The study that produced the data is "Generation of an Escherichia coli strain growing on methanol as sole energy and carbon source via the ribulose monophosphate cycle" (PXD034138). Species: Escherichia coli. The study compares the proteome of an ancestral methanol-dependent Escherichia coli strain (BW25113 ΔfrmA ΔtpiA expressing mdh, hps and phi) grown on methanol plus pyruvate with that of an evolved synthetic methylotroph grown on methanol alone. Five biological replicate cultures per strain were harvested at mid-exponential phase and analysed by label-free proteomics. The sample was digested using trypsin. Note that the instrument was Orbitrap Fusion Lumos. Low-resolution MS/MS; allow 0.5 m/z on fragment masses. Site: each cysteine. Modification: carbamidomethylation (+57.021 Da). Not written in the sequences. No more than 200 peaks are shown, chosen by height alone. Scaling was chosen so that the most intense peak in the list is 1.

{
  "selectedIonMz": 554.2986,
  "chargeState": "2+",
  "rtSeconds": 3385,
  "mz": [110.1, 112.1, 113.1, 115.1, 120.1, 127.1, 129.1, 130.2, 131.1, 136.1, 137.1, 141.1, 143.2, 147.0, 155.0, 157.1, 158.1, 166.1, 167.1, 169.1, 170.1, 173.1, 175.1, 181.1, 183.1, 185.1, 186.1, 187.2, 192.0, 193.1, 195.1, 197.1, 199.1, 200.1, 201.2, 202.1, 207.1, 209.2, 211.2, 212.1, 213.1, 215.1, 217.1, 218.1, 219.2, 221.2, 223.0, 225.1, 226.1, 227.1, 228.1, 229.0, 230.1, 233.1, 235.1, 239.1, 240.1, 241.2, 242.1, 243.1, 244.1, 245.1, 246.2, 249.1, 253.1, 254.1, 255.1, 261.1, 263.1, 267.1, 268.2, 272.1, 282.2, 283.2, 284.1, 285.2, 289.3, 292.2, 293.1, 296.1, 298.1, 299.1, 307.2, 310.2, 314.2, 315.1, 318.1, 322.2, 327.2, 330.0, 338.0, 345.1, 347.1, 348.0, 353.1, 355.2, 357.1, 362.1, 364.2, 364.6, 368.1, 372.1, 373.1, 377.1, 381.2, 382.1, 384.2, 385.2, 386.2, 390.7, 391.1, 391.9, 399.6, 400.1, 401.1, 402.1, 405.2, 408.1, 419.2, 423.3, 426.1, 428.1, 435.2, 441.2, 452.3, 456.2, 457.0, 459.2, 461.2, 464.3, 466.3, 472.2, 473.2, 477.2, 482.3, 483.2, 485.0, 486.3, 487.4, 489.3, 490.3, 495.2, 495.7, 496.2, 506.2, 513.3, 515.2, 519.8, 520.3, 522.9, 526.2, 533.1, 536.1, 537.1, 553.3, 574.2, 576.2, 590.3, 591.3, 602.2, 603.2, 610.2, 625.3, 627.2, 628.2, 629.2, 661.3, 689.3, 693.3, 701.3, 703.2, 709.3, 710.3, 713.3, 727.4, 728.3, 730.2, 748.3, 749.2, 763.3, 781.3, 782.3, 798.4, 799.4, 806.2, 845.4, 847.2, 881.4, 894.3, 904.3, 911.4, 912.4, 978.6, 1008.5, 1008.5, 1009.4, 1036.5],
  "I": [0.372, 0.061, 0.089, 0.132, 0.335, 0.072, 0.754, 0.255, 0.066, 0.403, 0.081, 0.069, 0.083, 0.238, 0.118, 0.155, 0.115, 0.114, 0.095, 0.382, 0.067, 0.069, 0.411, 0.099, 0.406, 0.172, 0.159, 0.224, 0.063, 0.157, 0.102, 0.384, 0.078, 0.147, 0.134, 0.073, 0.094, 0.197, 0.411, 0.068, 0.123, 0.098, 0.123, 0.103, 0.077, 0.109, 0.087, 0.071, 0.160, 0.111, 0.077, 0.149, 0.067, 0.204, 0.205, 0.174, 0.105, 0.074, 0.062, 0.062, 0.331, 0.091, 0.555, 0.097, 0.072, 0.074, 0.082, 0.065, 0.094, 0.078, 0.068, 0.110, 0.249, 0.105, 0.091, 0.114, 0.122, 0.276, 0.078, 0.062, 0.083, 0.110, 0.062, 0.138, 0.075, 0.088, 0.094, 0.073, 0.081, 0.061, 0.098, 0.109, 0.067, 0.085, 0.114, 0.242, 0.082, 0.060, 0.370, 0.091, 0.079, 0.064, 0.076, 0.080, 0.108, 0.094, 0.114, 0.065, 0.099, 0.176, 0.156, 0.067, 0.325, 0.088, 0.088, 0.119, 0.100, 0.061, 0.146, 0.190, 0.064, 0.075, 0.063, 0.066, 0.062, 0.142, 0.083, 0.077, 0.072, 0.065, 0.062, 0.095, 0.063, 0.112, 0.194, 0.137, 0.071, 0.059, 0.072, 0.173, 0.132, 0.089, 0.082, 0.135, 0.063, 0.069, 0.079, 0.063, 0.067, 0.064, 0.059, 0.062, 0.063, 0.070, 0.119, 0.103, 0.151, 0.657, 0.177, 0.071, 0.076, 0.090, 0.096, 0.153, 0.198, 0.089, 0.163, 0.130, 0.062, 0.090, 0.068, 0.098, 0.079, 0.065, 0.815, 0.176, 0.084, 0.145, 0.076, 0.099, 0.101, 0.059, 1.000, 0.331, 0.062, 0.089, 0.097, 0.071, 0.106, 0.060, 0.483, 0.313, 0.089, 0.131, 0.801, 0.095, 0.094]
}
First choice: VPLAHTNEAR
Match confidence: 0.99
Elemental formula: C47H78N16O15
Calculated monoisotopic mass: 1106.5833 Da
Precursor error: -0.5 ppm
Share of listed intensity explained: 32%
Order taken from the database: N7-E8
Assigned peaks: 798.4 (y7), 727.4 (y6), 1008.5 (y9), 590.3 (y5), 246.2 (y2), 911.4 (y8), 175.1 (y1), 197.1 (b2), 169.1 (a2), 110.1 (immonium H), 364.2 (y6^2+), 799.4 (y7 isotope), 399.6 (y7^2+), 912.4 (y8 isotope), 292.2 (b3-18), 282.2 (a3), 591.3 (y5 isotope), 728.3 (y6 isotope), 489.3 (y4), 157.1 (y1-18), 310.2 (b3), 381.2 (b4), 472.2 (y4-17), 1009.4 (y9 isotope), 845.4 (b8-17)